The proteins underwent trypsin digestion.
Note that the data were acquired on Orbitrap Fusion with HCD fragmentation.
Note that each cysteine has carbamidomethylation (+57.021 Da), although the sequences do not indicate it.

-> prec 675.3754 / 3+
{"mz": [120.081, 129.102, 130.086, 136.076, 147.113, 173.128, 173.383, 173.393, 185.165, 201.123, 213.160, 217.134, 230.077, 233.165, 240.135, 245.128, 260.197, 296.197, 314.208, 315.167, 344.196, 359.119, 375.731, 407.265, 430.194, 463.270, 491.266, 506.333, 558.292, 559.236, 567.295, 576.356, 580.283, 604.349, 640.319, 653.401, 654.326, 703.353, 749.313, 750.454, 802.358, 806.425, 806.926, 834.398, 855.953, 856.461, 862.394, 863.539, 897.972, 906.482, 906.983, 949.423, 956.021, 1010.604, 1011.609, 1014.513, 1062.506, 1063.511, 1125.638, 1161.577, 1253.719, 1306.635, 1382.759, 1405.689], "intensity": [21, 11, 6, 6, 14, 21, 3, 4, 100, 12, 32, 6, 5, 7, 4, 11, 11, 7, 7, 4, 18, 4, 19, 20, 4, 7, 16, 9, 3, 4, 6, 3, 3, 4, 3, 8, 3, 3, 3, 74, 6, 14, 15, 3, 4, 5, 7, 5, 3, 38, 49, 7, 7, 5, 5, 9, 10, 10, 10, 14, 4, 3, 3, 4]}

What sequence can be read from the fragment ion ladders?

Precursor record: m/z 675.3754 | charge 3+ | neutral mass 2023.104 Da.

y ladder (C-terminus first), start = water + proton (19.018):
y1 147.113: +128.095 = K
y2 260.197: +113.084 = L/I
y3 407.265: +147.068 = F
y4 506.333: +99.068 = V
y5 653.401: +147.068 = F
y6 750.454: +97.053 = P
y7 863.539: +113.085 = L/I
y8 1010.604: +147.065 = F
y9 1125.638: +115.034 = D
y10 1253.719: +128.081 = K
y11 1382.759: +129.040 = E
Difference between MH+ and the last y ion: 641.35 = an open gap

b ions, from the N-terminus, starting at a proton (1.007):
b2 213.160: +212.153 = possibly L/I + V
b3 314.208: +101.048 = T
b? 1014.513: +700.305 = an open gap
b? 1161.577: +147.064 = F

Across the two ladders, b 314.208 to the complement of y 1382.759: 328.15 = an open gap

From these steps alone: [212.153]T[328.15]EKDFLPFVFLK. L stands for leucine or isoleucine, which have the same mass.

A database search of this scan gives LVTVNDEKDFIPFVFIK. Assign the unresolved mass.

- LV: calculated 212.152, observed 212.153
- VND: calculated 328.138, observed 328.15
Whole peptide: calculated 2023.103 Da, measured 2023.104.

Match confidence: 0.99
Fragment matches: Imm-F (120.081), y1-H2O (129.102), y1-NH3 (130.086), y1 (147.113), int. VT-CO (173.128), a2 (185.165), int. VT (201.123), b2 (213.160), int. PF-CO (217.134), int. ND (230.077), int. PF (245.128), y2 (260.197), b3-H2O (296.197), b3 (314.208), int. TVN (315.167), int. PFV (344.196), int. NDE (359.119), y6^2+ (375.731), y3 (407.265), int. TVND (430.194), int. PFVF (491.266), y4 (506.333), int. PFVFI (604.349), y5 (653.401), y6 (750.454), y13^2+ (806.425), y13^2+ 13C (806.926), y14^2+ (855.953), y14^2+ 13C (856.461), y7 (863.539), y15-NH3^2+ (897.972), y15^2+ (906.482), y15^2+ 13C (906.983), y16^2+ (956.021), y8 (1010.604), y8 13C (1011.609), b9 (1014.513), y9 (1125.638), b10 (1161.577), y10 (1253.719), y11 (1382.759)